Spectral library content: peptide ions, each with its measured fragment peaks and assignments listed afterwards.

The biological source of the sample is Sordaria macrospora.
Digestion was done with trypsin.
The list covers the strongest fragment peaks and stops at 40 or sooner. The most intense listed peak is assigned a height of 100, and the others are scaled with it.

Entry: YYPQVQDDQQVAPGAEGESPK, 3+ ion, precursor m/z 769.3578
226.118 12.30 [internal PQ]; 228.135 1.78 [internal QV];
244.092 1.69 [internal QD]; 244.165 3.67 [y2];
299.139 14.54 [a2]; 325.187 7.78 [internal PQV];
327.133 3.64 [b2]; 331.196 3.70 [y3];
355.160 2.09 [internal PGAE]; 359.118 3.17 [internal QDD];
453.247 7.00 [internal PQVQ]; 470.150 2.07;
487.177 5.20 [internal QDDQ]; 517.261 6.39 [y5];
541.222 2.46 [internal PGAEGE]; 552.240 3.23 [b4];
568.272 4.74 [internal PQVQD]; 586.244 2.62;
598.212 1.66; 610.249 1.79;
615.233 2.24; 628.254 6.05;
646.303 3.52 [y6]; 651.315 7.23 [b5];
683.298 8.28 [internal PQVQDD]; 699.298 1.57;
700.323 2.43 [y7-NH3]; 714.300 2.22;
717.338 3.47 [y7]; 774.364 13.28 [y8];
779.375 5.42 [b6]; 811.344 3.45;
853.400 4.49 [y9-H2O]; 871.415 100.00 [y9];
922.394 2.51; 939.413 15.83;
942.451 26.93 [y10]; 1038.485 2.53;
1041.523 7.79 [y11]; 1265.539 7.75 [b10]
Certainty: very high

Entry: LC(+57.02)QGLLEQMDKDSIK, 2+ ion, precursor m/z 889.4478
129.102 11.38 [y1-H2O]; 130.086 9.86 [y1-NH3];
131.118 25.90; 147.113 21.99 [y1];
246.127 10.34 [a2]; 257.095 12.13;
274.122 43.63 [b2]; 283.103 9.84;
289.096 17.59 [internal C(+57.02)Q]; 299.170 11.06 [internal QGL];
346.118 14.44 [internal C(+57.02)QG]; 347.228 19.82 [y3];
395.228 11.56; 402.179 10.33 [b3];
431.208 8.56 [a4]; 459.201 27.48 [b4];
462.255 12.00 [y4]; 544.290 19.35 [a5];
572.281 15.49 [b5]; 590.352 30.39 [y5];
705.381 16.45 [y6]; 743.881 9.28 [y13-H2O++];
744.374 23.90 [y13-NH3++]; 752.886 12.87 [y13++];
832.902 20.83 [y14++]; 836.417 26.51 [y7];
947.439 24.34; 964.476 35.80 [y8];
1075.508 20.45 [y9-H2O]; 1093.519 79.04 [y9];
1206.604 100.00 [y10]; 1319.689 20.03 [y11];
1358.677 10.92; 1376.709 84.28 [y12];
1431.672 13.88 [b12]; 1486.763 8.32 [y13-H2O];
1487.734 32.76 [y13-NH3]; 1504.758 22.11 [y13];
1518.663 8.78; 1759.862 19.10
Certainty: very high